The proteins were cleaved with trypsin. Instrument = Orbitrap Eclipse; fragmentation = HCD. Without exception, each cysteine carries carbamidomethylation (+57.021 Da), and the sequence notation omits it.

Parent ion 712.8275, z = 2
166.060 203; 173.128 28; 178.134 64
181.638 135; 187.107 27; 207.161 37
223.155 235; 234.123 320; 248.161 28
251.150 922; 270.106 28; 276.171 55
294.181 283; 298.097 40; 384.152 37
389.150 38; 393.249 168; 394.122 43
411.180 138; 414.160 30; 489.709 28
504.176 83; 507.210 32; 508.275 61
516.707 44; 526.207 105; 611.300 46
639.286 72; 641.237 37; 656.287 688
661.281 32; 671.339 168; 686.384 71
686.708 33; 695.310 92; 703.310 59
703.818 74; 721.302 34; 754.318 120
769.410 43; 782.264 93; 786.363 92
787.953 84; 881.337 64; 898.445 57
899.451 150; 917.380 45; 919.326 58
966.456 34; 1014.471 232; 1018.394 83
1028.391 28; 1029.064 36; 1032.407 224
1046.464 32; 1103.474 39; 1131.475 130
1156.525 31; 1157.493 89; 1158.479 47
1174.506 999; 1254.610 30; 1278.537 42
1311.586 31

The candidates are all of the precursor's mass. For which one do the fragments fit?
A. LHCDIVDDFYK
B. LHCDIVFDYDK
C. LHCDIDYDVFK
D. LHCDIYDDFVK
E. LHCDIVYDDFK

The peptide is LHCDIDYDVFK (C).

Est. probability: 99%
Assignments:
  223.155 a2
  251.150 b2
  276.171 y2-H2O
  294.181 y2
  298.097 internal HC
  389.150 internal CDI
  393.249 y3
  394.122 internal DYD
  411.180 b3
  504.176 internal CDID
  507.210 internal DIDY
  508.275 y4
  516.707 b8 2+
  526.207 b4
  611.300 a5
  639.286 b5
  656.287 y10 2+
  671.339 y5
  703.818 parent-H2O 2+
  754.318 b6
  786.363 y6
  899.451 y7
  917.380 b7
  1014.471 y8
  1032.407 b8
  1103.474 a9
  1131.475 b9
  1174.506 y9
  1278.537 b10